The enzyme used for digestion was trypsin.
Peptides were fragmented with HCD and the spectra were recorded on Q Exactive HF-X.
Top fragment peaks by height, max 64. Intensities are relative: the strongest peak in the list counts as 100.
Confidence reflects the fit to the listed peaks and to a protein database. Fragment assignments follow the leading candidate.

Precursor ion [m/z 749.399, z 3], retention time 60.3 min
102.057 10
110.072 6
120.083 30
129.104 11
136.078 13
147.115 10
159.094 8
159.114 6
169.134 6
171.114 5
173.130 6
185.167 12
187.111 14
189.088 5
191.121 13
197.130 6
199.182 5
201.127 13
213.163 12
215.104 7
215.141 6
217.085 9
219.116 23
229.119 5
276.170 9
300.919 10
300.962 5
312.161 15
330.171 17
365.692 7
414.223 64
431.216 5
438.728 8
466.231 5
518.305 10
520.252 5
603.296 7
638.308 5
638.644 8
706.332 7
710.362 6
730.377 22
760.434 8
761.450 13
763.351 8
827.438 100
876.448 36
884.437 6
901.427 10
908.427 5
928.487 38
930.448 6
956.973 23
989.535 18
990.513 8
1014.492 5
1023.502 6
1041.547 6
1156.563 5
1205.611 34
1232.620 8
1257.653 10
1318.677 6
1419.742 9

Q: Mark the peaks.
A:
m/z 102.057: imm(E)
m/z 120.083: imm(F)
m/z 159.094: imm(W)
m/z 171.114: internal GL
m/z 189.088: internal TD-CO
m/z 197.130: internal IT-H2O
m/z 201.127: internal DI-CO
m/z 215.141: internal IT
m/z 217.085: internal TD
m/z 229.119: internal DI
m/z 276.170: y2
m/z 312.161: internal ITD-H2O
m/z 330.171: internal ITD
m/z 365.692: y6^2
m/z 414.223: y7^2
m/z 431.216: internal TDIT
m/z 438.728: b7^2
m/z 518.305: y4
m/z 520.252: b4
m/z 603.296: b10^2
m/z 706.332: b5
m/z 710.362: b12^2
m/z 730.377: y6
m/z 763.351: b6
m/z 827.438: y7
m/z 876.448: b7
m/z 928.487: y8
m/z 989.535: b8
m/z 1041.547: y9
m/z 1156.563: y10
m/z 1205.611: b10
m/z 1257.653: y11
m/z 1318.677: b11
m/z 1419.742: b12

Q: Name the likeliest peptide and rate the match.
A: {"SRFEWGLITDITPPDLETR": "secure"}

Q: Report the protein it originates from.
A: Chromosomal replication initiator protein DnaA (dnaA, A0A1D2KLJ2, Brochothrix thermosphacta), residues 263 to 281.

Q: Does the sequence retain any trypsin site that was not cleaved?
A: Cleavage did not occur after R2; the total is 1.

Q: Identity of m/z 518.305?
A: m/z 518.305 is due to y4, that is, the last 4 residues (LETR), charge 1+.